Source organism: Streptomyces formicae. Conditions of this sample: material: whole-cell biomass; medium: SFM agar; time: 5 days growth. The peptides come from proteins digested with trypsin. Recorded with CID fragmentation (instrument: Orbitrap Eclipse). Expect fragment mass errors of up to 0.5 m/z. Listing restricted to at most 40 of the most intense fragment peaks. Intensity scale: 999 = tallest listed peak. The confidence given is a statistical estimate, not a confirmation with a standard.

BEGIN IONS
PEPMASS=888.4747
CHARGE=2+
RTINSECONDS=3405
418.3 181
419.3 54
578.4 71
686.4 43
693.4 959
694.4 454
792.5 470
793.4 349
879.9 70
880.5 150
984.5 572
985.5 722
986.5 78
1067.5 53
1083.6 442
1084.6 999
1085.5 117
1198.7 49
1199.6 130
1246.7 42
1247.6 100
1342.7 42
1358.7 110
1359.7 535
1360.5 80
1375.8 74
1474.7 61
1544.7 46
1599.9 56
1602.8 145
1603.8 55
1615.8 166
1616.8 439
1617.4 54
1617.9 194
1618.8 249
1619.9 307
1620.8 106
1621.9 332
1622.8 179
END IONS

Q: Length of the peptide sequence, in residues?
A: Its length is 13 residues.

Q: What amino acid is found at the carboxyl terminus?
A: It is arginine (R).

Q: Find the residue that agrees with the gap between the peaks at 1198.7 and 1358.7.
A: Observed 160.0, residue mass 160.0, matched to cysteine (C) with carbamidomethylation.

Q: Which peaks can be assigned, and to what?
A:
y6 686.4
y9 +PNS 984.5
y10 +V 1083.6
y11 +D 1198.7
y12 +C[Carbamidomethyl] 1358.7
b1 +[TMTpro]-I 418.3
b2 +C[Carbamidomethyl] 578.4
b3 +D 693.4
b4 +V 792.5
b9 1246.7
b6-H2O 985.5
b1 iso1 419.3
b3 iso1 694.4

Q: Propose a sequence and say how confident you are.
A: [TMTpro]-IC[Carbamidomethyl]DVPNSGVQVQR
How sure: 0.99

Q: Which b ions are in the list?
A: b1, b2, b3, b4 and b9.